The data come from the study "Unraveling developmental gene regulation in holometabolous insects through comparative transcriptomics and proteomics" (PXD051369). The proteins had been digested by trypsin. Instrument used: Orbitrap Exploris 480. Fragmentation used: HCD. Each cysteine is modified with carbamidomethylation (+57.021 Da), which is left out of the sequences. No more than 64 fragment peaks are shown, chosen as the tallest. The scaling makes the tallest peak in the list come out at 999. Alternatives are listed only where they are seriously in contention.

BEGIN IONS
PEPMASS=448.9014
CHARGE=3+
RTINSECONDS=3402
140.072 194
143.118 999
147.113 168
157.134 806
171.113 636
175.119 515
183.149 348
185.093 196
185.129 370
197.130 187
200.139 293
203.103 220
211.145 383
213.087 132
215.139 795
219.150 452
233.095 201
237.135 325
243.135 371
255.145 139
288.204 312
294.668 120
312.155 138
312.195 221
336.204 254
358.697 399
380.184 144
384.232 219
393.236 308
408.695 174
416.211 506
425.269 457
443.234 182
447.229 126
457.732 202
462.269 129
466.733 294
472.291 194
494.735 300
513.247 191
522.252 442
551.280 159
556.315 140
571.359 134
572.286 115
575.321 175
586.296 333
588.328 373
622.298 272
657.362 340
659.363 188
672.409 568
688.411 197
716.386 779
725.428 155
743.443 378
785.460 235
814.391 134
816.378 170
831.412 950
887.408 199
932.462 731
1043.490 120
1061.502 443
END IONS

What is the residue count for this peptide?
A total of 12 residues.

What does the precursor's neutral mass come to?
1343.682 Da = 3 × (m/z − 1.00728).

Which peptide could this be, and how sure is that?
VAIETN(+0.98)GAYHLR (high)

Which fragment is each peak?
  143.118 a2
  157.134 internal AI-CO
  171.113 b2
  175.119 y1
  185.129 internal AI
  215.139 internal IE-CO
  243.135 internal IE
  288.204 y2
  294.668 y4²⁺
  358.697 y6²⁺
  416.211 y7²⁺
  457.732 y8-H2O²⁺
  466.733 y8²⁺
  522.252 y9-H2O²⁺
  588.328 y4
  659.363 y5
  716.386 y6
  814.391 y7-NH3
  831.412 y7
  932.462 y8
  1043.490 y9-H2O
  1061.502 y9